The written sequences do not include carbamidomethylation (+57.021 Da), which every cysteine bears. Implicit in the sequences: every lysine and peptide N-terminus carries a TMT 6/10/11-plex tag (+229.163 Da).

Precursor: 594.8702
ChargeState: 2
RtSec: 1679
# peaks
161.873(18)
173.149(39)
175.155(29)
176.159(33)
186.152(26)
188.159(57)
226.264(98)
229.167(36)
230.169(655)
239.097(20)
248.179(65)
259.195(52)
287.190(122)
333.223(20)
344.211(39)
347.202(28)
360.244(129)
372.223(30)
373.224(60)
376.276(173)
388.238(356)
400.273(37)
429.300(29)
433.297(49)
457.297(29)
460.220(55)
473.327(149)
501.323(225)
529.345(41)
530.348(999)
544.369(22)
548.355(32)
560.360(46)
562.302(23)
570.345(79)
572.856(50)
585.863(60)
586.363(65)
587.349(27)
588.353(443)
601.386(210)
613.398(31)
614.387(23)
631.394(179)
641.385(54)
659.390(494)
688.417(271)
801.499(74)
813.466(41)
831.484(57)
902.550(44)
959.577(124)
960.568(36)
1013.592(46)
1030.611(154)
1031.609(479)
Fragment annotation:
y1 376.276
y2 433.297
y3 530.348
y4 601.386
y5 688.417
y6 801.499
y7 902.550
b1 287.190
b2 388.238
b3 501.323
b4 588.353
b5 659.390
b7 813.466
b4-H2O 570.345
b5-H2O 641.385
a1 259.195
a2 360.244
a3 473.327
a4 560.360
a5 631.394
prec-H2O^2 585.863
intact tag 230.169
prec-H2O^2+i 586.363
Call: GTISAPGK, firm
Elemental formula: C47[13C]8H95N11[15N]2O15; Calculated monoisotopic mass: 1187.7280 Da; Share of listed intensity explained: 72%; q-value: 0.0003; Source protein: Treacle protein (TCOF1, Q13428); Position in protein: 804-811

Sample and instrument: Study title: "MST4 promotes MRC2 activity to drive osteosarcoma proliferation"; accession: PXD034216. Species of origin: Homo sapiens. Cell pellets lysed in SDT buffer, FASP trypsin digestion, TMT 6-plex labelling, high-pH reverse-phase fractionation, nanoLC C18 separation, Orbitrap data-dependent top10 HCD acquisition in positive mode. Conditions of this sample: strain: SaOS-2; material: osteosarcoma cells; tmt mix: MST4 overexpression and empty vector control, three replicates each. enzyme=trypsin. Spectra were acquired by HCD fragmentation; the instrument was Orbitrap Fusion.